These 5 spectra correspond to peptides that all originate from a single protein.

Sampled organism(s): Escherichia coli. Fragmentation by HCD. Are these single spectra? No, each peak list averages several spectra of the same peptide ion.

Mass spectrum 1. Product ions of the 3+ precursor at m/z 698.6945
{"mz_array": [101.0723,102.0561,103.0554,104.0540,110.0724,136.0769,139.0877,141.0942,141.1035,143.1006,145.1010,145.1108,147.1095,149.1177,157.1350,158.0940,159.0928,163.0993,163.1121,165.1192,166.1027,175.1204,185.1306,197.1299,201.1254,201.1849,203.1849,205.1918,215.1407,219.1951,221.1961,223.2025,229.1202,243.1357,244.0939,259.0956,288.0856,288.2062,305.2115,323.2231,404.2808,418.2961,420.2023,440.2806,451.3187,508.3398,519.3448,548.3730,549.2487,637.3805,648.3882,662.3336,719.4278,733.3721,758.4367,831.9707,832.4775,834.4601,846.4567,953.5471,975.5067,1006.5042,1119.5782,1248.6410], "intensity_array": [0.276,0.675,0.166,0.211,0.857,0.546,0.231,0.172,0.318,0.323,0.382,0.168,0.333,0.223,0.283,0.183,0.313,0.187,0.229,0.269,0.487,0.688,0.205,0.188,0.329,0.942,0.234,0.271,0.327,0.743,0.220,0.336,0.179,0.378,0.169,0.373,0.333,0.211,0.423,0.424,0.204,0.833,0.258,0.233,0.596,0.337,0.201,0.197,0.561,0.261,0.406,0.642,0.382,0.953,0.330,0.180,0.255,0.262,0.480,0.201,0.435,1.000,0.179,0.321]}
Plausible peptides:
* [iTRAQ8plex]-LTEAN[Deamidated]GDIELAIENMR (prob. 0.99)
Identified fragments: 102.06 [Imm-E], 104.05 [Imm-M], 158.09 [y1-NH3+], 175.12 [y1+], 244.09 [internal AN[Deamidated]G], 288.09 [internal N[Deamidated]GD], 305.21 [whole tag], 418.30 [b1+], 420.20 [y3+], 519.34 [b2+], 549.25 [y4+], 648.39 [b3+], 662.33 [y5+], 719.43 [b4+], 733.37 [y6+], 834.46 [b5+], 846.46 [y7+], 975.51 [y8+], 1006.50 [b7+], 1119.58 [b8+], 1248.64 [b9+]

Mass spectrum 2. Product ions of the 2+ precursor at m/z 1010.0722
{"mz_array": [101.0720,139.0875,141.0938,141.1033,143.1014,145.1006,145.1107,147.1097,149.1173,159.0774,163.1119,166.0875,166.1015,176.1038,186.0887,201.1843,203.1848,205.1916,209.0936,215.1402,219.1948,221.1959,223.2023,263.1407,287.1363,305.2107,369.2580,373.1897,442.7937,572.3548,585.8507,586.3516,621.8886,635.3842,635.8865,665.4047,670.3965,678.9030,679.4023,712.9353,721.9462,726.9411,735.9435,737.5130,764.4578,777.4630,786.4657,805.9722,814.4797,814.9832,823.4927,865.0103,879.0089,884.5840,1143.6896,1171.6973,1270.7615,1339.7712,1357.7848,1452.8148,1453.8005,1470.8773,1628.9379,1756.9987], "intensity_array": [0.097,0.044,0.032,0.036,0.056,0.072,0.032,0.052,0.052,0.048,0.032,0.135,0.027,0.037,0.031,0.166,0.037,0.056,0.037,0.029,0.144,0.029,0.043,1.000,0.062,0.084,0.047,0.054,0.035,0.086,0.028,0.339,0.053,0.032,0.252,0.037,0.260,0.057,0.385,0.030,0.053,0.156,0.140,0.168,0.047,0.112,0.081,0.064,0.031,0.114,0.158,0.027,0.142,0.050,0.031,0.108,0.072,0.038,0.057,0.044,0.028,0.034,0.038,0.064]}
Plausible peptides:
* [iTRAQ8plex]-K[iTRAQ8plex]FTGEVSLTGQPF (prob. 0.99)
Identified fragments: 101.07 [Imm-Q], 159.08 [internal TG], 166.09 [y1+], 186.09 [internal GQ], 215.14 [internal LT], 263.14 [y2+], 287.14 [internal TGQ], 305.21 [whole tag], 373.19 [y3-H2O+], 635.89 [b6++], 670.40 [b7-H2O++], 679.40 [b7++], 726.94 [b8-H2O++], 735.94 [b8++], 737.51 [b1+], 777.46 [b9-H2O++], 786.47 [b9++], 805.97 [b10-H2O++], 814.98 [b10++], 879.01 [b11++], 884.58 [b2+], 1143.69 [a5+], 1171.70 [b5+], 1270.76 [b6+], 1339.77 [b7-H2O+], 1357.78 [b7+], 1470.88 [b8+], 1628.94 [b10+], 1757.00 [b11+]

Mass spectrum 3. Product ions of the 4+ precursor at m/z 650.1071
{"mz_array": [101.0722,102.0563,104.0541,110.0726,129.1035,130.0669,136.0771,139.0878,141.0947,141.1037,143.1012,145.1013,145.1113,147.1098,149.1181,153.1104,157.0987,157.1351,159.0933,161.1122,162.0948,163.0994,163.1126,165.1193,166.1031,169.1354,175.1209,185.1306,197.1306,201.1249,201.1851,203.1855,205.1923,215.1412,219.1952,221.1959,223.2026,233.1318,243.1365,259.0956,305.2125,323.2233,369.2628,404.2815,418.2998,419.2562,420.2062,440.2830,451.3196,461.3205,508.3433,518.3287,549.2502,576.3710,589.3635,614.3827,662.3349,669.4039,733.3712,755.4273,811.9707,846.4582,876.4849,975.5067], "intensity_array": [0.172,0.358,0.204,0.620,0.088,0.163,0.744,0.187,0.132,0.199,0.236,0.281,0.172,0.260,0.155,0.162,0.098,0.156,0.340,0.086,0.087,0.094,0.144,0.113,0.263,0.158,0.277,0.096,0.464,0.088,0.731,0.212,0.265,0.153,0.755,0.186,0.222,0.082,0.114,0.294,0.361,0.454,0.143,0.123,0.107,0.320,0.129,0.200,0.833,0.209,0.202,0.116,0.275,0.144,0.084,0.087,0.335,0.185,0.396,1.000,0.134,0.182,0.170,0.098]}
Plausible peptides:
* [iTRAQ8plex]-K[iTRAQ8plex]ALTEAN[Deamidated]GDIELAIENMR (prob. 0.99)
Identified fragments: 102.06 [Imm-E], 104.05 [Imm-M], 175.12 [y1+], 305.21 [whole tag], 369.26 [b1++], 420.21 [y3+], 461.32 [b3++], 549.25 [y4+], 576.37 [b5++], 662.33 [y5+], 669.40 [b7++], 733.37 [y6+], 755.43 [b9++], 811.97 [b10++], 846.46 [y7+], 876.48 [b11++], 975.51 [y8+]

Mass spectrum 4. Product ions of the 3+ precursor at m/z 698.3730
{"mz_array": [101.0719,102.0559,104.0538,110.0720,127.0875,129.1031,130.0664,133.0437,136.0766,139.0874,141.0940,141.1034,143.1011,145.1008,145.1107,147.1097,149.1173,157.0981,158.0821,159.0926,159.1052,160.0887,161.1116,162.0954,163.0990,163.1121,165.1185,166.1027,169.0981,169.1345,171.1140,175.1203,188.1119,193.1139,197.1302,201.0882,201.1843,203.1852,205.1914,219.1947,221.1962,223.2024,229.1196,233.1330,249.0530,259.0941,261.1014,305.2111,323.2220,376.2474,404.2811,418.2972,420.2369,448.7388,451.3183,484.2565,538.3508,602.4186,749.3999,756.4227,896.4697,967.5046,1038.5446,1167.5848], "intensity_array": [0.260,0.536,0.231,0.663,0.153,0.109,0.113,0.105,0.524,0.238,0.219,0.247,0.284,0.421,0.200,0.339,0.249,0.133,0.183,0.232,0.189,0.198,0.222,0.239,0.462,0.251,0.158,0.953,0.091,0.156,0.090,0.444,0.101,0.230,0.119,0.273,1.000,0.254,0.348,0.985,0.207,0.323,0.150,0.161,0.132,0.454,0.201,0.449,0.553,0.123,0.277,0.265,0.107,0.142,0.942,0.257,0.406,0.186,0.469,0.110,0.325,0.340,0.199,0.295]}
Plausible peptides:
* [iTRAQ8plex]-VETDFAAEVAAM[Oxidation]SK[iTRAQ8plex] (prob. 0.99)
Identified fragments: 102.06 [Imm-E], 104.05 [Imm-M], 305.21 [whole tag], 404.28 [b1+], 451.32 [y1+], 538.35 [y2+], 749.40 [b4+], 756.42 [y4+], 896.47 [b5+], 967.50 [b6+], 1038.54 [b7+], 1167.58 [b8+]

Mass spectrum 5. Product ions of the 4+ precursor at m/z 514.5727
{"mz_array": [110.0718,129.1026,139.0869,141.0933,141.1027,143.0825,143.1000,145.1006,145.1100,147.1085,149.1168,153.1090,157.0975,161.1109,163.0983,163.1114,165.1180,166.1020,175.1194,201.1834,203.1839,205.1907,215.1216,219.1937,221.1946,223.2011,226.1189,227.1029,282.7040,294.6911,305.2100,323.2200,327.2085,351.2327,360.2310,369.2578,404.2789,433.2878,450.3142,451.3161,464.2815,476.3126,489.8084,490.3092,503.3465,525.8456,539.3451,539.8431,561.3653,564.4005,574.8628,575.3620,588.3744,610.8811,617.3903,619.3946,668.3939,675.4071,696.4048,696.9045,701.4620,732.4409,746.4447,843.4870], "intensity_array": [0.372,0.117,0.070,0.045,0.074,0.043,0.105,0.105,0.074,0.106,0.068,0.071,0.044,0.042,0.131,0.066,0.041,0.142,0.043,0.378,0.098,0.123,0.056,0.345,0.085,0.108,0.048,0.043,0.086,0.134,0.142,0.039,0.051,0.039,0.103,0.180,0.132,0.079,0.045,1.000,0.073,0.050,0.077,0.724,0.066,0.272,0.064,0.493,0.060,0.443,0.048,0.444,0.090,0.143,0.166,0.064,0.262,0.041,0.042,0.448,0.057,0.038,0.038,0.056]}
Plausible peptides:
* [iTRAQ8plex]-K[iTRAQ8plex]AGNVAADGVIK[iTRAQ8plex] (prob. 0.99)
Identified fragments: 129.10 [internal GV-CO], 143.08 [internal AA], 157.10 [internal GV], 282.70 [y2++], 305.21 [whole tag], 369.26 [b1++], 433.29 [b3++], 451.32 [y1+], 490.31 [b4++], 539.84 [b5++], 564.40 [y2+], 575.36 [b6++], 610.88 [b7++], 668.39 [b8++], 696.90 [b9++], 746.44 [b10++]

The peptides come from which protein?
Elongation factor Ts (tsf, P0A6P1).

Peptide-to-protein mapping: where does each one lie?
KALTEANGDIELAIENMR (25-42), LTEANGDIELAIENMR (27-42), KAGNVAADGVIK (52-63), KFTGEVSLTGQPF (222-234), VETDFAAEVAAMSK (268-281).

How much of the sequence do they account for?
In residues: 57 of 283, or 20%.